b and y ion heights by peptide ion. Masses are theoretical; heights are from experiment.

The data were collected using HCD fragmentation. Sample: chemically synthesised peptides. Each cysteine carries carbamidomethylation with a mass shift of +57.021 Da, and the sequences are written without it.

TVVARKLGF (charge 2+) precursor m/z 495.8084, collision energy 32
166.086 16 y1
201.123 31 b2
223.108 5 y2
300.192 3 b3
346.216 1 y6++
384.758 6 b7++
395.750 25 y7++
413.269 4 b8++
445.285 12 y8++
464.287 2 y4
527.330 2 b5
620.388 4 y5
655.425 6 b6
691.425 31 y6
768.509 3 b7
790.493 100 y7
825.531 2 b8
889.562 4 y8

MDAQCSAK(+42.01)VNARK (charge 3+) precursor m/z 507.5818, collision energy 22
247.075 24 b2
318.112 6 b3
414.756 1 y7++
446.170 3 b4
458.272 5 y8++
488.294 2 y4
538.287 28 y9++
587.362 2 y5
602.317 19 y10++
637.835 83 y11++
695.349 100 y12++
757.468 1 y6

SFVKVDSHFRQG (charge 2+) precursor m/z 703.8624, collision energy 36
204.098 11 y2
235.108 100 b2
360.199 12 y3
473.230 7 y8++
507.267 16 y4
537.278 14 y9++
561.340 8 b5
644.326 17 y5
731.358 99 y6
846.385 74 y7
945.454 95 y8
1073.549 63 y9
1172.617 22 y10

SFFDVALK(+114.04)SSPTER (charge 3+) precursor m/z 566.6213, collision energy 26
175.119 4 y1
235.108 38 b2
251.635 8 y4++
295.151 3 y5++
382.176 4 b3
405.209 4 y3
459.736 22 y7++
497.203 8 b4
502.262 51 y4
511.769 2 b8++
516.278 21 y8++
551.796 24 y9++
555.285 1 b9++
589.294 22 y5
596.271 4 b5
601.330 18 y10++
658.844 22 y11++
667.309 6 b6
676.326 61 y6
732.378 100 y12++
762.372 2 b13++
780.393 5 b7
805.912 2 y13++
918.464 23 y7
1022.531 1 b8
1031.548 10 y8
1102.585 8 y9

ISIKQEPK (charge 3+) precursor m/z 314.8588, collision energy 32
147.113 30 y1
201.123 11 b2
244.166 100 y2
315.184 5 y5++
373.208 11 y3
415.243 7 y7++
501.267 23 y4
629.362 63 y5

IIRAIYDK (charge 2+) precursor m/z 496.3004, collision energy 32
147.113 53 y1
227.175 4 b2
262.140 33 y2
383.277 12 b3
425.203 15 y3
439.758 5 y7++
454.314 9 b4
567.398 41 b5
609.324 5 y5
730.461 40 b6
765.425 13 y6
845.488 100 b7
878.509 10 y7

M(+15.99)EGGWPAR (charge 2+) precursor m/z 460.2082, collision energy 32
175.119 23 y1
246.156 6 y2
277.085 14 b2
334.107 5 b3
343.209 92 y3
391.128 4 b4
529.288 13 y4
586.310 24 y5
643.331 100 y6
772.374 25 y7

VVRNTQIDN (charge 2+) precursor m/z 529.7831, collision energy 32
133.061 49 y1
199.144 7 b2
248.088 46 y2
285.672 3 b5++
349.701 11 b6++
355.245 8 b3
361.172 5 y3
469.288 5 b4
570.336 15 b5
698.394 100 b6
811.478 47 b7
860.422 13 y7
926.505 61 b8
959.490 4 y8

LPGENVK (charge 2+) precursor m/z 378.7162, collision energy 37
147.113 30 y1
211.144 3 b2
246.181 18 y2
322.174 45 y6++
360.224 19 y3
489.267 8 y4
511.251 3 b5
546.288 100 y5
643.341 27 y6

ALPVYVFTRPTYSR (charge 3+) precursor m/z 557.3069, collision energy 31
175.119 4 y1
185.128 6 b2
282.181 1 b3
390.212 4 y6++
440.735 3 y7++
514.270 15 y8++
563.804 19 y9++
623.315 2 y5
645.336 100 y10++
694.870 26 y11++
743.396 46 y12++
779.416 3 y6
1027.532 1 y8

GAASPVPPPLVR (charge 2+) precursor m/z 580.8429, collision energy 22
129.066 2 b2
175.119 2 y1
200.103 8 b3
287.135 44 b4
339.719 35 y6++
384.188 5 b5
389.253 2 y7++
437.779 68 y8++
481.295 26 y9++
483.256 46 b6
516.814 3 y10++
580.309 20 b7
678.430 100 y6
777.498 6 y7
874.551 69 y8
961.583 3 y9
986.567 1 b11

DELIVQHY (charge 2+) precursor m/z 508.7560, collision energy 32
182.081 31 y1
245.077 100 b2
319.140 90 y2
358.161 28 b3
447.199 13 y3
471.245 2 b4
546.267 46 y4
659.351 36 y5
772.435 24 y6

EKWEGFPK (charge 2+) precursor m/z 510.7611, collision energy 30
147.113 11 y1
244.166 79 y2
258.145 5 b2
382.192 2 y6++
391.234 6 y3
444.224 9 b3
446.240 20 y7++
448.255 34 y4
573.267 3 b4
577.298 33 y5
630.288 2 b5
763.377 100 y6
777.357 5 b6
874.409 2 b7